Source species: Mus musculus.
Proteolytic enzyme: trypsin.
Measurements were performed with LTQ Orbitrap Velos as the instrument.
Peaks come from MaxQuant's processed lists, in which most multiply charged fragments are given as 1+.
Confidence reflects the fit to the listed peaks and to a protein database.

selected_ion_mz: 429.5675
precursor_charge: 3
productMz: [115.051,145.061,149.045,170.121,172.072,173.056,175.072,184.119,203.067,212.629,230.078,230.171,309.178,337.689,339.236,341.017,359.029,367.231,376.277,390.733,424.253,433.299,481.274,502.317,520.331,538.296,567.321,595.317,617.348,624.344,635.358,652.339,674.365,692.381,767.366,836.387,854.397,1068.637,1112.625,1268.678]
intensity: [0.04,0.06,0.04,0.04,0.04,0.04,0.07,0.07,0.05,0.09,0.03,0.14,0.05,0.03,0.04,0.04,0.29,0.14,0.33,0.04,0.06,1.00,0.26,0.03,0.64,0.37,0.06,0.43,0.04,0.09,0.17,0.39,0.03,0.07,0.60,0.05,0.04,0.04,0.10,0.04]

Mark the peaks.
376.277  y1
433.299  y2
520.331  y3
635.358  y4
692.381  y5
367.231  b1
184.119  b1^2+
424.253  b2
212.629  b2^2+
481.274  b3
538.296  b4
595.317  b5
652.339  b6
767.366  b7
854.397  b8
502.317  y3-H2O
617.348  y4-H2O
309.178  y4-H2O^2+
674.365  y5-H2O
337.689  y5-H2O^2+
836.387  b8-H2O
339.236  a1
567.321  a5
624.344  a6
115.051  internal-GG
145.061  internal-SG
172.072  internal-GGG
173.056  internal-GD
175.072  internal-DS-CO
203.067  internal-DS
230.078  internal-GGD
230.171  tag ion

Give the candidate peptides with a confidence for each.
{"[TMT6plex]-HGGGGGDSGK[TMT6plex]": "confident, 99%"}

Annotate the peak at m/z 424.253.
The peak at m/z 424.253 belongs to b2, i.e. the first 2 residues (HG), charge 1+.

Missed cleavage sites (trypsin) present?
Zero missed sites.